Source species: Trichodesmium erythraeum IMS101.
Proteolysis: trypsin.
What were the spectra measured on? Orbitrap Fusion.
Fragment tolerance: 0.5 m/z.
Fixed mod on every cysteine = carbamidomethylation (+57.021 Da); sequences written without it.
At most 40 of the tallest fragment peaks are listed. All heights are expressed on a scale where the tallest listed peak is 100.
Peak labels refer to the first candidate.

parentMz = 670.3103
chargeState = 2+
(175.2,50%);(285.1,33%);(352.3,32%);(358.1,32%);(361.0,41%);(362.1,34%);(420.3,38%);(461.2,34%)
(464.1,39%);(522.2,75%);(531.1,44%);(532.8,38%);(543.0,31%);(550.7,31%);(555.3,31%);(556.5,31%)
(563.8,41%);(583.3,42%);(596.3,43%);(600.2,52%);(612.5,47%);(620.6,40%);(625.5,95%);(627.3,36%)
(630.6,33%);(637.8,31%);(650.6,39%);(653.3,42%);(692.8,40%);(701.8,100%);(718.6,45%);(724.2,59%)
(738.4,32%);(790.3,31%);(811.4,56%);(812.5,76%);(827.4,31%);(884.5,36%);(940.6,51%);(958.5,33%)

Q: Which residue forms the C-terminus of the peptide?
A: R = arginine.

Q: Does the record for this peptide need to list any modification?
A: None.

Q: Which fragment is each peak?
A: y1 +R = 175.2 | y5 = 653.3 | y6 +A = 724.2 | y7 +S = 811.4 | y8 +E = 940.6 | b3 +LGN = 285.1

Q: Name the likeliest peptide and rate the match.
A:
  LGNDESADTYVR, probability 0.99

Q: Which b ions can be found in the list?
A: b3.

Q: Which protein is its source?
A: PBS lyase HEAT-like repeat (Tery_0995, Q117F1), residues 172 to 183.

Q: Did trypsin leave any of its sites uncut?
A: There are none.

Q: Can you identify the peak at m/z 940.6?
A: m/z 940.6 corresponds to y8, i.e. the last 8 residues (ESADTYVR), charge 1+.